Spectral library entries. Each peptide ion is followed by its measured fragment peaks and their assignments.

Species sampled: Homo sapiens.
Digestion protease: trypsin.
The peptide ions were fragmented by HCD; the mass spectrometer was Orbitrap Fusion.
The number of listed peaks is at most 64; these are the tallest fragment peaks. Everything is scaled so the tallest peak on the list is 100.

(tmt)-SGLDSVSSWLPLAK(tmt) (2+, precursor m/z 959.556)
657.450 / 100% (y4)
1261.662 / 45% (b10)
602.335 / 40% (b4)
230.170 / 27% (tag ion)
376.275 / 25% (y1)
1148.578 / 25% (b9)
173.458 / 20%
962.499 / 20% (b8)
1760.977 / 20%
447.312 / 18% (y2)
689.367 / 17% (b5)
770.534 / 17% (y5)
788.436 / 16% (b6)
1316.778 / 14% (y10)
1130.679 / 14% (y8)
1120.585 / 13% (a9)
875.466 / 12% (b7)
950.552 / 12% (precursor-H2O(2+))
1130.563 / 12% (b9-H2O)
944.480 / 12%
1759.978 / 11%
1763.986 / 11%
760.440 / 9% (a6)
956.615 / 8% (y6)
891.372 / 8%
1043.647 / 8% (y7)
487.308 / 8% (b3)
716.865 / 6%
317.202 / 6% (b1)
1471.802 / 5% (b12)
106.672 / 5%
159.092 / 5% (imm. W)
1542.844 / 5% (b13)
106.617 / 5%
620.759 / 5%
459.313 / 4% (a3)
1243.650 / 4% (b10-H2O)
1431.804 / 4% (y11)
656.449 / 4%
857.457 / 4% (b7-H2O)
1233.673 / 4% (a10)
374.223 / 4% (b2)
1688.940 / 4%
1229.746 / 3% (y9)
1601.914 / 3% (y13)
1132.591 / 3%
1239.670 / 3%
934.506 / 3% (a8)
1102.576 / 3%
106.677 / 3%
914.491 / 3%
175.119 / 3%
106.621 / 3%
847.476 / 3% (a7)
1003.562 / 2%
211.144 / 2% (internal-LP)
361.198 / 2%
500.324 / 2%
1156.622 / 2%
301.207 / 2%
560.396 / 2% (y3)
822.453 / 2%
945.050 / 2%
601.333 / 2%
Chance of being right: 99%

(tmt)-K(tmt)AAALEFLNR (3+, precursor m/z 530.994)
903.568 / 100%
732.462 / 100%
717.428 / 84%
619.377 / 79%
230.170 / 78% (tag ion)
329.238 / 77%
906.577 / 66%
905.577 / 59%
521.838 / 56% (b6(2+))
442.323 / 54%
716.928 / 48%
902.568 / 46%
595.372 / 42% (b7(2+))
433.297 / 41%
301.244 / 35%
663.297 / 35%
376.276 / 34%
831.530 / 29%
762.366 / 26%
175.119 / 26% (y1)
525.324 / 22% (precursor-NH3(3+))
549.315 / 18% (y4)
628.404 / 17%
457.315 / 17% (b5(2+))
173.460 / 16%
365.255 / 16% (b3(2+))
400.774 / 15% (b4(2+))
473.328 / 14%
862.481 / 14% (y7)
708.933 / 13% (b9(2+))
651.914 / 12% (b8(2+))
678.357 / 11% (y5)
329.736 / 11% (b2(2+))
120.081 / 10% (imm. F)
489.359 / 10%
701.403 / 10%
791.444 / 9% (y6)
280.221 / 8%
294.217 / 8% (b1(2+))
1004.553 / 8% (y9)
681.408 / 8%
885.538 / 8%
351.258 / 8%
414.328 / 8%
933.513 / 7% (y8)
600.400 / 7%
272.135 / 7% (y2-NH3)
603.404 / 7%
524.992 / 7% (precursor-H2O(3+))
507.839 / 6%
685.424 / 6%
703.435 / 6%
990.477 / 6%
386.776 / 6%
581.376 / 6%
497.282 / 6%
315.738 / 5%
551.352 / 5%
173.150 / 4%
521.336 / 4%
1276.730 / 4%
674.888 / 4%
553.823 / 4%
188.160 / 4%
Chance of being right: 99%